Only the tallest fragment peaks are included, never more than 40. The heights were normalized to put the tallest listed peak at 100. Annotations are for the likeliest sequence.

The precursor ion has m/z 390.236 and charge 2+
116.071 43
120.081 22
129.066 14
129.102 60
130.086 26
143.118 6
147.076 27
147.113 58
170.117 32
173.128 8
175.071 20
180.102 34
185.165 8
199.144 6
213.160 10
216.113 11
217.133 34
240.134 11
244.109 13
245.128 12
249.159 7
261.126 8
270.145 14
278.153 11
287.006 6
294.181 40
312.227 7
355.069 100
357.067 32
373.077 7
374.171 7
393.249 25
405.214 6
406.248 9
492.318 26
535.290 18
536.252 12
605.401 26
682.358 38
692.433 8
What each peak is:
m/z 147.113: y1
m/z 294.181: y2
m/z 393.249: y3
m/z 492.318: y4
m/z 605.401: y5
m/z 692.433: y6
m/z 175.071: b2
m/z 129.102: y1-H2O
m/z 130.086: y1-NH3
m/z 270.145: b3-H2O
m/z 147.076: a2
m/z 312.227: int(LVV)
m/z 120.081: imm. F
Proposed peptides: {"SSLVVFK": "99%"}
Chemical formula: C37H62N8O10
Cleavages seen: 6 of 6
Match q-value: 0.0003
Protein match: Sugar phosphate phosphatase (A0A0F7SVK7)
Residues: 381-387
Protein's organism: Phaffia rhodozyma
Neutral mass: 778.457 Da

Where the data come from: The material is from Phaffia rhodozyma. The sample: strain: CBS 6938; material: cells; time: 12 h culture; extract: K-ε-GG ubiquitin remnant peptide enrichment. Digestion protease: trypsin. The fragmentation method was HCD, and the measurements were made on Q Exactive HF-X.